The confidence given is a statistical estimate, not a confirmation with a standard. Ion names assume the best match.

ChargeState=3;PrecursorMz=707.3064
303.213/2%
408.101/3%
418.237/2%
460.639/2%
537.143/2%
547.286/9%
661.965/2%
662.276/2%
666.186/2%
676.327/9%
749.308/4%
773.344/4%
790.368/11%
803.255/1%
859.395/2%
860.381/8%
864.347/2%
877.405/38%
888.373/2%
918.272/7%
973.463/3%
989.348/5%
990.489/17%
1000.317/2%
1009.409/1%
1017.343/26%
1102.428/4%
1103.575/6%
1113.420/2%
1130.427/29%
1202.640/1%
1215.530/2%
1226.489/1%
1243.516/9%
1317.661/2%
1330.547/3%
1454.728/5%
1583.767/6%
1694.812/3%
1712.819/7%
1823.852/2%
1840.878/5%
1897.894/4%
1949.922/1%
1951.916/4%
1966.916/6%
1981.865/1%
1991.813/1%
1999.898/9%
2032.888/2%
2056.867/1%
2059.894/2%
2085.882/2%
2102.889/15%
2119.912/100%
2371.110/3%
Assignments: y2+ 303.213, b3+ 408.101, y3+ 418.237, b4+ 537.143, y4+ 547.286, b5+ 666.186, y5+ 676.327, y6-NH3+ 773.344, y6+ 790.368, b6+ 803.255, y7-H2O+ 859.395, y7-NH3+ 860.381, y7+ 877.405, b7+ 918.272, y8-NH3+ 973.463, a8+ 989.348, y8+ 990.489, b8-NH3+ 1000.317, b8+ 1017.343, a9+ 1102.428, y9+ 1103.575, b9+ 1130.427, y10+ 1202.640, b10-NH3+ 1226.489, b10+ 1243.516, y11+ 1317.661, b11+ 1330.547, y12+ 1454.728, y13+ 1583.767, y14-H2O+ 1694.812, y14+ 1712.819, y15-NH3+ 1823.852, y15+ 1840.878, y16+ 1897.894, precursor+ 2119.912
Ranked matches:
* C(cys)GQEEHDVLLSNEEDRK: 0.90
Chemical formula: C83H134N26O35S2
Calculated mass: 2118.8946 Da
Error: +1.3 ppm
Intensity explained: 84%
Bonds covered: 15 of 16
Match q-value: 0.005
Protein match: Testin (TES, Q9UGI8)
Protein positions: 46-62
Neutral mass: 2118.897 Da
Order not fixed by the main ion series: R16-K17

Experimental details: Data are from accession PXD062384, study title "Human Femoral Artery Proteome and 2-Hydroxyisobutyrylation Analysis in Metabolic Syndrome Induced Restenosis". This sample is of Homo sapiens origin. Digest: trypsin. The instrument in this experiment was timsTOF Pro. The software merged each recognised isotope cluster into one peak at charge 1.